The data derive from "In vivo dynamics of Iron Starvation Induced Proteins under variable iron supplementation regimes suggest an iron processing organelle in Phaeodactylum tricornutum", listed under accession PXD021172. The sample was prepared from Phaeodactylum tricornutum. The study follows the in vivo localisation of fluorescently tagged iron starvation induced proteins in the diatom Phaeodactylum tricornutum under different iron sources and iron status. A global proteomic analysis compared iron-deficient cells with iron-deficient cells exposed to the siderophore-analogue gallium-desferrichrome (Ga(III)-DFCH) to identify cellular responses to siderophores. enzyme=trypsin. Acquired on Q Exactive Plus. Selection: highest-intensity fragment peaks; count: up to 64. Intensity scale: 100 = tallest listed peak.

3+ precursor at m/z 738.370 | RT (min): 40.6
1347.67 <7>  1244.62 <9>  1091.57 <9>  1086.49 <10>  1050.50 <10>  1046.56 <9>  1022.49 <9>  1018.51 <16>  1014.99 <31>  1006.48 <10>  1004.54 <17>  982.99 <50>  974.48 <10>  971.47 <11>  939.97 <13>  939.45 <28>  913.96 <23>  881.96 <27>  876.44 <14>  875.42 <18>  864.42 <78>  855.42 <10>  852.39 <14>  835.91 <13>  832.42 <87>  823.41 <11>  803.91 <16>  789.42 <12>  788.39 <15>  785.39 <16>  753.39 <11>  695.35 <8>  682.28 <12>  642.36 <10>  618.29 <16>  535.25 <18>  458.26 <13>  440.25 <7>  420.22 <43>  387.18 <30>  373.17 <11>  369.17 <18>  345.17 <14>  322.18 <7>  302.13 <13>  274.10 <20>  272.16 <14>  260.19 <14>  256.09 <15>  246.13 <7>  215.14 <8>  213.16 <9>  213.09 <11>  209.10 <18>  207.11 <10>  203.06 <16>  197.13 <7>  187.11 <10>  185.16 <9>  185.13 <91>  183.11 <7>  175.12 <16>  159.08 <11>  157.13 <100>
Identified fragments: a2 (157.13); int AS (159.08); b2 (185.13); int SD (203.06); int ASD-H2O (256.09); y2 (260.19); b3 (272.16); int ASD (274.10); int SDV (302.13); b4-H2O (369.17); int ASDV (373.17); b4 (387.18); y3 (420.22); y4 (535.25); y5-CH4SO (618.29); y5 (682.28); y13-CH4SO 2+ (753.39); y13 2+ (785.39); y7-CH4SO (788.39); y14-CH4SO 2+ (803.91); y15-CH4SO 2+ (832.42); y14 2+ (835.91); y7 (852.39); y15-H2O 2+ (855.42); y15 2+ (864.42); y8-CH4SO (875.42); y16-CH4SO 2+ (881.96); y16 2+ (913.96); y17 2+ (971.47); y18-CH4SO 2+ (982.99); y18 2+ (1014.99); y19-CH4SO 2+ (1018.51); y9-CH4SO (1022.49); y19 2+ (1050.50); y9 (1086.49)
Candidates, best first:
* LASDVGTGK(me3)QQFSGLM(ox)DC(cam)LK, probable
Monoisotopic mass: 2212.0868 Da | Intensity explained: 74% | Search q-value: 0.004 | From protein: ADP/ATP translocase (PTTT1_LOCUS19544, A0A8J9X2W8) | Location: 141-160 | Organism: Phaeodactylum tricornutum | Neutral mass: 2212.088 Da